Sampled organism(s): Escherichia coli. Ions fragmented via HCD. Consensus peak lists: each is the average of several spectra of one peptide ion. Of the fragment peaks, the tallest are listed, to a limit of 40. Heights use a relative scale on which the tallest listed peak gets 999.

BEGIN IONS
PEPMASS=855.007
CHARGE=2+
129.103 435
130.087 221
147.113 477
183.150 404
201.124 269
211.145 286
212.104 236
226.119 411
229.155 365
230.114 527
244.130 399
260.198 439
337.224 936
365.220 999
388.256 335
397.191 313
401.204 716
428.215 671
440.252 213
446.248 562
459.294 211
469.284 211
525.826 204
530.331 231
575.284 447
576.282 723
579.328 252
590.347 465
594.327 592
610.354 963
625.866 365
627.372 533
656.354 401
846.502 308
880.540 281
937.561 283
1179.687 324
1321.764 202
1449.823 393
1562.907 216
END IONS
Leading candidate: RGAVVGGGLLGLEAAGALK, probability 90%
Modified residues: none
Bonds covered: 8 of 18
Taxon: Escherichia coli
Order taken from the database: R1-L10, G16-A17
Labelled peaks: 129.103 is y(1)-H2O; 130.087 is y(1)-NH3; 147.113 is y(1); 260.198 is y(2); 388.256 is y(4); 459.294 is y(5); 469.284 is b(11)²⁺; 525.826 is b(12)²⁺; 530.331 is y(6); 590.347 is b(13)²⁺; 625.866 is b(14)²⁺; 846.502 is prec-NH3²⁺; 880.540 is b(10); 937.561 is b(11); 1179.687 is b(13); 1321.764 is b(15); 1449.823 is b(17); 1562.907 is b(18)